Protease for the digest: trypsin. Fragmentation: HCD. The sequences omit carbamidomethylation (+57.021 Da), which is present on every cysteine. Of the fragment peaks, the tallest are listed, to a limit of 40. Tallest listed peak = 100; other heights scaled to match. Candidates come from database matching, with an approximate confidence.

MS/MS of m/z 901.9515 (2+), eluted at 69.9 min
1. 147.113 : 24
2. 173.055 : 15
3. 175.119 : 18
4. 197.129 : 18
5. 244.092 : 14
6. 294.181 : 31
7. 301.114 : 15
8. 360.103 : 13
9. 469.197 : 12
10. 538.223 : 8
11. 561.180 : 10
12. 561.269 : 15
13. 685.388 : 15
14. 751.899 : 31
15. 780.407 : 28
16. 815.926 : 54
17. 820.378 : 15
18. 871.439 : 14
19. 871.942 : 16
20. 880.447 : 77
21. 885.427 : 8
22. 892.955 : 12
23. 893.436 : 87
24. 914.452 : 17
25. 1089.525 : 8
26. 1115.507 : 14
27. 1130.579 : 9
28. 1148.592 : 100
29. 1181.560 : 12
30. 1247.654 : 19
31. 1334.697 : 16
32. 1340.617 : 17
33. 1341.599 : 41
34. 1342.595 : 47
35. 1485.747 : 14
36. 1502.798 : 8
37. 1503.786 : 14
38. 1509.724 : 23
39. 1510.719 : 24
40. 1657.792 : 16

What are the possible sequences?
[Carbamyl]-Q[Deamidated]AGPASVPLRTEEEFK [confident]

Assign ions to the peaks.
147.113 [y1] | 294.181 [y2] | 1148.592 [y9] | 1247.654 [y10] | 1334.697 [y11] | 1502.798 [y13] | 751.899 [y13(2+)] | 780.407 [y14(2+)] | 815.926 [y15(2+)] | 173.055 [b1] | 244.092 [b2] | 301.114 [b3] | 1509.724 [b14] | 1130.579 [y9-18] | 1485.747 [y13-17] | 538.223 [b6-18] | 820.378 [b15-17(2+)] | 892.955 [precursor-18(2+)] | 893.436 [precursor-17(2+)] | 197.129 [VP internal] | 1510.719 [b14 isotope]

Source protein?
Protein disulfide-isomerase A3 (PDIA3, P30101), residues 131 to 146.

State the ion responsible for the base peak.
The ion y9 accounts for m/z 1148.592: the last 9 residues (PLRTEEEFK), charge 1+.

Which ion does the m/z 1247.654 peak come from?
You are looking at y10 at m/z 1247.654, which corresponds to the last 10 residues (VPLRTEEEFK), charge 1+.